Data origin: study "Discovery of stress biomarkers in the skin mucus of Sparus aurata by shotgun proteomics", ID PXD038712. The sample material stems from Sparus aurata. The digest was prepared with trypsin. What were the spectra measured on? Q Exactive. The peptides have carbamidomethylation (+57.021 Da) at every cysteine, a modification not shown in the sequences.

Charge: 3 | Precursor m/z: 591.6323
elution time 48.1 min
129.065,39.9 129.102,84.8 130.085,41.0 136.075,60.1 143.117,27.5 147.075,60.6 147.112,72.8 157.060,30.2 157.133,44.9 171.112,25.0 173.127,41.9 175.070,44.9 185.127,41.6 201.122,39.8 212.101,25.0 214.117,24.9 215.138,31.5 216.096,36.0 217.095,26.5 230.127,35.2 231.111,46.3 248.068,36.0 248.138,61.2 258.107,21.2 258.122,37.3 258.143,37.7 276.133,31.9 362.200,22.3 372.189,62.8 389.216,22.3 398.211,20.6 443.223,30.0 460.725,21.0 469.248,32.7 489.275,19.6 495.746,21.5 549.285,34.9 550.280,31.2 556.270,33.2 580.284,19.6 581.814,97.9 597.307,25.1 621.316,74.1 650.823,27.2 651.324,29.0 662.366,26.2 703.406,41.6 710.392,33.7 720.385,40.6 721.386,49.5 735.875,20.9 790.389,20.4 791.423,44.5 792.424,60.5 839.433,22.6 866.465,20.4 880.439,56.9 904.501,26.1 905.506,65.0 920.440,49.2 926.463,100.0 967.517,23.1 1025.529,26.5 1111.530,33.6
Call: SSQGLSSTVSELQANHK
Posterior probability: 99%
Alternative assignments: none in contention
Modified residues: none; Chemical formula: C72H121N23O29; Error: +2.8 ppm; Matched intensity: 29%; Cleavages seen: 11 of 16; Organism: Sparus aurata; Observed mass: 1771.875 Da; Order not fixed by the main ion series: G4-L5, S6-T8, N15-H16
What each peak is: 147.112 (y1), 398.211 (y3), 469.248 (y4), 597.307 (y5), 710.392 (y6), 839.433 (y7), 926.463 (y8), 1025.529 (y9), 650.823 (y12++), 735.875 (y14++), 175.070 (b2), 129.102 (y1-H2O), 130.085 (y1-NH3), 580.284 (y5-NH3), 157.060 (b2-H2O), 147.075 (a2), 258.143 (internal GLS), 651.324 (y12++ isotope)